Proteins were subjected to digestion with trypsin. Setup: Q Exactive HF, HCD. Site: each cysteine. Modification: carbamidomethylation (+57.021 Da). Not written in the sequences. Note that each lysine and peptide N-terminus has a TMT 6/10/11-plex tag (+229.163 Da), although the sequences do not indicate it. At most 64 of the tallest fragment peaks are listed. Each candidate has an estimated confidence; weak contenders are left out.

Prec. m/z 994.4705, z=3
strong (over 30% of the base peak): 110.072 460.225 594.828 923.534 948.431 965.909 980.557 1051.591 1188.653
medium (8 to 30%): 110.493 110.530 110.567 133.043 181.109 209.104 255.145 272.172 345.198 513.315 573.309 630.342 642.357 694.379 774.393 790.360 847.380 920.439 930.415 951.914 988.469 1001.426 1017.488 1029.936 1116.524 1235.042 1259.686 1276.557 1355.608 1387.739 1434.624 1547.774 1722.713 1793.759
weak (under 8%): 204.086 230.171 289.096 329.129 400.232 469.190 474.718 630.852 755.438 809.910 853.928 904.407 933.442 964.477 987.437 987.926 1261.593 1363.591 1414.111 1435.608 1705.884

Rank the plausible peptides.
{"DDIGCGTPACSACGAAHAGPALELQPR": "99%"}

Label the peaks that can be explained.
immonium H at 110.072 | immonium C(cam) at 133.043 | internal AH-CO at 181.109 | internal AH at 209.104 | cleaved tag at 230.171 | y2-NH3 at 255.145 | y2 at 272.172 | internal ACG at 289.096 | internal PAC at 329.129 | b1 at 345.198 | y3 at 400.232 | b2 at 460.225 | y4 at 513.315 | b3 at 573.309 | y11^2 at 594.828 | y12^2 at 630.342 | y5 at 642.357 | y14^2 at 694.379 | y6 at 755.438 | y15^2 at 774.393 | b5 at 790.360 | y16^2 at 809.910 | b6 at 847.380 | a7 at 920.439 | y8 at 923.534 | b7-H2O at 930.415 | y18^2 at 933.442 | b7 at 948.431 | b17^2 at 965.909 | y9 at 980.557 | precursor-H2O^3 at 988.469 | b18^2 at 1001.426 | y20^2 at 1017.488 | b19^2 at 1029.936 | y10 at 1051.591 | b9 at 1116.524 | y11 at 1188.653 | b23^2 at 1235.042 | y12 at 1259.686 | y25^2 at 1261.593 | b10 at 1276.557 | b25^2 at 1355.608 | b11 at 1363.591 | y14 at 1387.739 | b12 at 1434.624 | y15 at 1547.774 | b15 at 1722.713 | b16 at 1793.759

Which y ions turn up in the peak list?
y2, y3, y4, y5, y6, y8, y9, y10, y11, y12, y14, y15, y16, y18, y20 and y25.